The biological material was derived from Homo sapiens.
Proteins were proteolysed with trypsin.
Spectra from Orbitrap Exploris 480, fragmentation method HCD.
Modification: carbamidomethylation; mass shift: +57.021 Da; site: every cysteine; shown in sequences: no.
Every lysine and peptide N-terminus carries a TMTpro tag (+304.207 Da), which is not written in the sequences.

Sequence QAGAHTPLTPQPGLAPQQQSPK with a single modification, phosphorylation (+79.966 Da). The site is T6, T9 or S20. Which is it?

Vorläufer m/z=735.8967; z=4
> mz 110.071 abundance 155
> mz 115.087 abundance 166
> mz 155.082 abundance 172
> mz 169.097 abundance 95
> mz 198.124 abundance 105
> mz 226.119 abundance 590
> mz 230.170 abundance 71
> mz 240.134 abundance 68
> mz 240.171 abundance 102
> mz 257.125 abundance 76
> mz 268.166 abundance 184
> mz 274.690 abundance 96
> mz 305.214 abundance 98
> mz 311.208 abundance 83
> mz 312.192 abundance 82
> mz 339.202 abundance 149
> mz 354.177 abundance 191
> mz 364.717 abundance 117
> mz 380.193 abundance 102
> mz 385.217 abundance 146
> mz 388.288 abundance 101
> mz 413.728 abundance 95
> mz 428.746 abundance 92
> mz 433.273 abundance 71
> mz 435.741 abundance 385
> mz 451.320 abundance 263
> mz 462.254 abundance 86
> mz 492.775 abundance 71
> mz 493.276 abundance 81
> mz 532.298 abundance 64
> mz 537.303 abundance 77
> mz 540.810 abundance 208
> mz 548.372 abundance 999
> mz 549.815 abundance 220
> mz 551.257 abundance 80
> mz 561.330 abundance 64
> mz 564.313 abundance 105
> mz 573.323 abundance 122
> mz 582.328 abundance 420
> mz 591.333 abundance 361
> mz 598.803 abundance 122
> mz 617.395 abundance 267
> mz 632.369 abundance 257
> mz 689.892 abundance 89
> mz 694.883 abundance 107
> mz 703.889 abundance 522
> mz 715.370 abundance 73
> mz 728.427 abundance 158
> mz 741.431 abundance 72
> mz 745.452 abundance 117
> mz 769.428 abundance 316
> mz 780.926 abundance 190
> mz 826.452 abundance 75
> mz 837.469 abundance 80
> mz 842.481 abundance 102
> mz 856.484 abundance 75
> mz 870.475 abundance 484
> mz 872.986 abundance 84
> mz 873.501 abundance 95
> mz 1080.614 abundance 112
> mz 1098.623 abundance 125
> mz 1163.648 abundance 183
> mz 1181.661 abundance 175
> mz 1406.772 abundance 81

The ion evidence from b9++ at 591.333, b11++ at 703.889 and b13++ at 780.926 matches a modified S20 and not a modification on T9. Fits S20, not T6: b6++ at 435.741, b11++ at 703.889 and b6 at 870.475. The location is S20: QAGAHTPLTPQPGLAPQQQS(ph)PK.

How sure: 99%
Peak annotations: Imm-H 110.071 | int(PG) 155.082 | int(AP) 169.097 | int(PQ-CO) 198.124 | int(PQ) 226.119 | int(QQ) 257.125 | int(PGL) 268.166 | y2++ 274.690 | whole tag 305.214 | int(TPL) 312.192 | int(PGLA) 339.202 | int(PQQ) 354.177 | int(PQPG) 380.193 | b5++ 385.217 | b1 433.273 | b6++ 435.741 | y1 451.320 | int(PQPGL) 493.276 | b8-NH3++ 532.298 | int(PLTPQ) 537.303 | b8++ 540.810 | y2 548.372 | y7-H3PO4++ 549.815 | b3 561.330 | int(PQPGLA) 564.313 | b9-H2O++ 582.328 | b9++ 591.333 | y7++ 598.803 | y3-H3PO4 617.395 | b4 632.369 | b11-H2O++ 694.883 | b11++ 703.889 | y3 715.370 | a5 741.431 | y4-H3PO4 745.452 | b5 769.428 | b13++ 780.926 | b14++ 837.469 | a6 842.481 | b6 870.475 | b15++ 872.986 | b8 1080.614 | y7-H3PO4 1098.623 | b9-H2O 1163.648 | b9 1181.661 | b11 1406.772